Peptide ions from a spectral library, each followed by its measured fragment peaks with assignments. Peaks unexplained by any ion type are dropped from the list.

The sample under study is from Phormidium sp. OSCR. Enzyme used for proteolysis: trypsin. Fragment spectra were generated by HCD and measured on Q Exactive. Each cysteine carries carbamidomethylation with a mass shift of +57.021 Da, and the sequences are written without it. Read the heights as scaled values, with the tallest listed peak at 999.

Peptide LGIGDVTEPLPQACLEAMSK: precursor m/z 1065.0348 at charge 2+
```text
  234.145 63 y2
  272.124 32 internal GDV
  286.140 48 internal IGD
  343.161 98 internal GIGD
  365.184 53 y3
  410.241 61 internal LPQA
  436.220 79 y4
  438.234 105 b5-H2O
  456.247 112 b5
  527.319 83 a6
  537.306 39 b6-H2O
  555.313 59 b6
  565.265 55 y5
  638.352 49 b7-H2O
  656.366 39 b7
  678.348 45 y6
  699.314 47 internal PQACLE
  767.394 113 b8-H2O
  785.404 115 b8
  838.381 74 y7
  977.535 52 b10-H2O
  995.542 73 b10
  1134.528 558 y10
  1247.610 53 y11
  1344.665 999 y12
  1455.698 68 y13-H2O
  1473.704 169 y13
  1574.753 324 y14
  1673.832 62 y15
```
ID confidence: 99%

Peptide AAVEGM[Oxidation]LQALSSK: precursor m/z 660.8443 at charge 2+
```text
  101.071 139 imm. Q
  102.055 179 imm. E
  115.087 404 a2
  129.102 413 y1-H2O
  130.086 112 y1-NH3
  143.081 566 b2
  147.112 285 y1
  234.145 288 y2
  242.149 605 b3
  300.155 123 internal AVE
  321.176 576 y3
  343.196 107 a4
  371.191 140 b4
  434.260 231 y4
  505.298 445 y5
  616.326 113 y6-NH3
  633.355 346 y6
  746.439 372 y7
  886.499 371 y9-CH4SO
  893.467 135 y8
  950.495 999 y9
  1015.546 258 y10-CH4SO
  1079.540 625 y10
```
ID confidence: 99%

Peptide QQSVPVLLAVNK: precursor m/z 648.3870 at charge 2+
```text
  101.071 214 a1
  129.102 394 y1-H2O
  130.086 124 y1-NH3
  147.113 188 y1
  239.114 133 b2-H2O
  240.098 334 b2-NH3
  261.155 291 y2
  310.212 143 internal PVL
  327.129 308 b3-NH3
  360.224 110 y3
  423.294 119 internal PVLL
  425.215 125 b4-H2O
  427.276 117 y8 2+
  431.260 168 y4
  494.333 188 internal PVLLA
  544.343 145 y5
  593.399 131 internal PVLLAV
  639.384 421 prec-H2O 2+
  657.429 152 y6
  734.413 105 b7-H2O
  853.549 999 y8
  918.528 117 b9-H2O
  1039.644 163 y10
```
ID confidence: 99%

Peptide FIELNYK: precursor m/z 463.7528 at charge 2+
```text
  84.081 35 imm. K-NH3
  86.097 483 imm. L/I
  87.056 11 imm. N
  120.081 999 imm. F
  129.102 43 y1-H2O
  136.076 30 imm. Y
  147.112 37 y1
  215.139 13 internal IE-CO
  225.122 23 internal IE-H2O
  228.134 27 internal LN
  233.165 723 a2
  243.133 43 internal IE
  261.159 64 b2
  292.164 11 y2-H2O
  310.176 130 y2
  339.166 66 internal ELN-H2O
  357.177 91 internal ELN
  391.197 11 internal LNY
  407.193 29 y3-NH3
  424.218 96 y3
  537.303 92 y4
  648.334 50 y5-H2O
  666.345 181 y5
  779.427 25 y6
```
ID confidence: 99%